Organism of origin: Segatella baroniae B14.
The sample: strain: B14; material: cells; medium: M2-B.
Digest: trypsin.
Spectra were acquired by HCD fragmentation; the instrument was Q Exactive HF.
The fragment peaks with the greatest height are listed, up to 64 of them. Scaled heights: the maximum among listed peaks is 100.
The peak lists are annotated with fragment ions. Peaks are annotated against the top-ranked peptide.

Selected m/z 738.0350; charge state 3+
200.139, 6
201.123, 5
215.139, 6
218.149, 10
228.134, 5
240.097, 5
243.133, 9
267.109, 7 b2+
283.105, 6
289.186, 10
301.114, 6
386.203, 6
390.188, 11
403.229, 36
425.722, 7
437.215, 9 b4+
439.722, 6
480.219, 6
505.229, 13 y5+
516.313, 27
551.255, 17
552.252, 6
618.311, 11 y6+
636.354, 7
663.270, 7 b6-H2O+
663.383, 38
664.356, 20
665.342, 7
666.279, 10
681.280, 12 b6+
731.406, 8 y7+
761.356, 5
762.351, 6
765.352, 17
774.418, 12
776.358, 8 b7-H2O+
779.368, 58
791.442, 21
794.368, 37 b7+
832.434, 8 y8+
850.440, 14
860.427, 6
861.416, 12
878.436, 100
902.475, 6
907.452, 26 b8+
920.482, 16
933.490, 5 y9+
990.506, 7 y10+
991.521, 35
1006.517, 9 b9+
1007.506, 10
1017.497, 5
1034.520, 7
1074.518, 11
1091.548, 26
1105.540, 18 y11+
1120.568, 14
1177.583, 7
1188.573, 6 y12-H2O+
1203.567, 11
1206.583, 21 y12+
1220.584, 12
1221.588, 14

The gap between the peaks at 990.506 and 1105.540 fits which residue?
It works out to 115.034, which fits aspartate (D) (residue mass 115.027).

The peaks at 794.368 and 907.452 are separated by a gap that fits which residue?
Peak-to-peak difference 113.084; matches leucine or isoleucine (L/I), residue mass 113.084.

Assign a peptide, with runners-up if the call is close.
EHIGEDLIVTDGTTLLGADDK [secure, 99%]
Likely co-fragmented peptide: LGEHNIDVLEGNEQFINAAK, charge 3, m/z 737.71; its peaks: 218.149 is y2+, 289.186 is y3+, 403.229 is y4+, 516.313 is y5+, 551.255 is b5+, 663.383 is y6+, 779.368 is b7+, 791.442 is y7+, 878.436 is b8+, 920.482 is y8+, 991.521 is b9+, 1034.520 is y9+, 1091.548 is y10+, 1120.568 is b10+, 1177.583 is b11+, 1220.584 is y11+